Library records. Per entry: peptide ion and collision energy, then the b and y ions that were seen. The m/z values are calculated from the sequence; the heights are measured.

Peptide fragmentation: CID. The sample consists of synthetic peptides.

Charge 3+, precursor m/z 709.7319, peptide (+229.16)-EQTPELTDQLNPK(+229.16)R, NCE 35
315.218=7 [y3++]
359.213=12 [b1]
372.240=3 [y4++]
428.782=3 [y5++]
487.271=12 [b2]
492.811=100 [y6++]
532.377=3 [y2]
550.325=6 [y7++]
588.319=26 [b3]
600.849=6 [y8++]
629.430=10 [y3]
657.391=42 [y9++]
685.372=5 [b4]
721.912=2 [y10++]
743.473=8 [y4]
770.438=43 [y11++]
814.414=26 [b5]
820.962=16 [y12++]
856.557=4 [y5]
884.991=22 [y13++]
927.498=10 [b6]
977.038=30 [b13++]
984.615=18 [y6]
1028.546=4 [b7]
1099.642=5 [y7]
1143.573=53 [b8]
1200.690=4 [y8]
1271.632=3 [b9]
1313.774=1 [y9]
1384.716=3 [b10]
1498.759=2 [b11]
1539.869=1 [y11]

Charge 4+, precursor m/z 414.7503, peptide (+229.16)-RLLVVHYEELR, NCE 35
175.119=2 [y1]
288.203=15 [y2]
316.550=12 [b6+++]
355.179=20 [y5++]
356.258=6 [b4++]
370.904=3 [b7+++]
405.792=31 [b5++]
417.246=12 [y3]
423.709=2 [y6++]
456.933=19 [b9+++]
474.321=100 [b6++]
522.777=1 [y8++]
546.288=21 [y4]
555.853=2 [b7++]
620.374=2 [b8++]
709.352=10 [y5]
711.508=2 [b4]
810.576=5 [b5]

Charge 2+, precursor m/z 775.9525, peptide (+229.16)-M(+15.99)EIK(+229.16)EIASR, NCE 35
262.151=6 [y2]
288.161=2 [y5++]
333.188=17 [y3]
377.206=11 [b1]
446.272=100 [y4]
466.790=2 [y6++]
488.799=2 [b4++]
506.248=31 [b2]
523.332=48 [y7++]
553.320=7 [b5++]
575.315=16 [y5]
587.853=14 [y8++]
609.862=10 [b6++]
619.332=8 [b3]
645.381=14 [b7++]
688.897=21 [b8++]
932.573=24 [y6]
976.590=14 [b4]
1045.657=57 [y7]
1105.633=67 [b5]
1174.699=24 [y8]
1218.717=10 [b6]
1289.754=11 [b7]
1376.786=39 [b8]

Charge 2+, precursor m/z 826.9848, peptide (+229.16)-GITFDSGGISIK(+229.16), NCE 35
287.192=9 [b1]
376.276=39 [y1]
400.276=13 [b2]
489.360=12 [y2]
501.323=13 [b3]
576.392=31 [y3]
648.392=9 [b4]
689.476=5 [y4]
746.497=7 [y5]
763.419=100 [b5]
803.519=14 [y6]
850.451=8 [b6]
890.551=96 [y7]
907.472=6 [b7]
964.494=12 [b8]
1005.578=18 [y8]
1077.578=20 [b9]
1152.646=14 [y9]
1164.610=15 [b10]
1253.694=23 [y10]
1277.694=15 [b11]
1366.778=4 [y11]

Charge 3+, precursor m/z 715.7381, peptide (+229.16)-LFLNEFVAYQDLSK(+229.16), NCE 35
343.254=2 [b1]
376.276=90 [y1]
463.308=100 [y2]
490.323=1 [b2]
527.293=4 [y7++]
576.392=28 [y3]
603.407=4 [b3]
650.361=2 [y9++]
691.419=38 [y4]
819.477=17 [y5]
828.446=4 [y12++]
846.492=7 [b5]
982.541=7 [y6]
993.561=12 [b6]
1053.578=5 [y7]
1092.629=31 [b7]
1163.666=35 [b8]
1326.729=14 [b9]
1569.815=1 [b11]

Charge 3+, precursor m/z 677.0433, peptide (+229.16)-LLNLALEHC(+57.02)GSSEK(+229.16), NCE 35
343.254=7 [b1]
368.706=1 [y5++]
376.276=37 [y1]
448.721=6 [y6++]
456.338=5 [b2]
505.318=20 [y2]
517.250=38 [y7++]
567.348=61 [b8++]
570.381=19 [b3]
581.772=5 [y8++]
592.350=34 [y3]
638.314=22 [y9++]
647.363=65 [b9++]
679.382=3 [y4]
683.465=17 [b4]
719.390=17 [b11++]
730.374=3 [y11++]
736.404=100 [y5]
754.502=54 [b5]
762.906=8 [b12++]
787.396=6 [y12++]
827.427=7 [b13++]
843.938=6 [y13++]
867.586=34 [b6]
896.435=80 [y6]
996.629=80 [b7]
1033.493=16 [y7]
1133.688=5 [b8]
1162.536=4 [y8]
1275.620=2 [y9]

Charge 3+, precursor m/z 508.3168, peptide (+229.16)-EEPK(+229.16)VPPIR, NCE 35
175.119=21 [y1]
288.203=3 [y2]
359.213=15 [b1]
385.256=2 [y3]
469.821=3 [y6++]
471.787=69 [b4++]
482.309=24 [y4]
488.255=53 [b2]
518.347=64 [y7++]
521.321=81 [b5++]
569.847=24 [b6++]
581.377=5 [y5]
582.869=15 [y8++]
618.374=6 [b7++]
674.916=100 [b8++]
942.566=1 [b4]
1041.635=8 [b5]

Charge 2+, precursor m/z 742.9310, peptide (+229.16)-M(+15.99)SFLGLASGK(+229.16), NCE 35
376.276=22 [y1]
377.206=21 [b1]
433.297=45 [y2]
464.238=12 [b2]
520.329=72 [y3]
591.366=86 [y4]
611.306=37 [b3]
704.450=26 [y5]
724.390=68 [b4]
761.472=100 [y6]
781.412=16 [b5]
874.556=47 [y7]
894.496=46 [b6]
965.533=41 [b7]
1021.624=19 [y8]
1052.565=17 [b8]
1108.656=52 [y9]
1109.586=38 [b9]

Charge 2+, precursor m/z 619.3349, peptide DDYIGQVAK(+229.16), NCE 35
231.061=2 [b2]
366.234=2 [y5++]
376.276=50 [y1]
394.124=21 [b3]
422.776=7 [y6++]
447.313=100 [y2]
504.308=14 [y7++]
507.209=24 [b4]
546.381=58 [y3]
561.821=8 [y8++]
564.230=10 [b5]
674.440=12 [y4]
692.289=38 [b6]
731.461=48 [y5]
791.357=67 [b7]
844.545=10 [y6]
862.394=29 [b8]
1007.609=2 [y7]

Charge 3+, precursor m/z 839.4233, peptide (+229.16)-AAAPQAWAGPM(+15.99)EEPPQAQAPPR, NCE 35
301.207=3 [b1]
369.224=90 [y3]
372.244=5 [b2]
432.738=5 [y8++]
440.262=28 [y4]
443.282=13 [b3]
481.264=67 [y9++]
545.786=5 [y10++]
568.320=13 [y5]
610.307=3 [y11++]
639.357=15 [y6]
668.393=10 [b5]
683.825=3 [y12++]
732.351=49 [y13++]
739.430=28 [b6]
760.862=87 [y14++]
767.416=5 [y7]
796.380=38 [y15++]
864.469=8 [y8]
889.420=5 [y16++]
924.939=8 [y17++]
925.509=46 [b7]
961.521=100 [y9]
996.546=95 [b8]
1053.568=36 [b9]
1090.564=8 [y10]
1297.656=3 [b11]
1426.699=5 [b12]
1463.695=3 [y13]
1520.716=13 [y14]
1555.741=54 [b13]

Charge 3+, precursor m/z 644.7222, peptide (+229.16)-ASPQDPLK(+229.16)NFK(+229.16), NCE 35
301.207=1 [b1]
376.276=1 [y1]
388.239=2 [b2]
497.826=2 [y4++]
602.895=100 [y6++]
637.387=1 [y3]
728.378=35 [b5]
772.964=2 [y9++]
816.480=2 [y10++]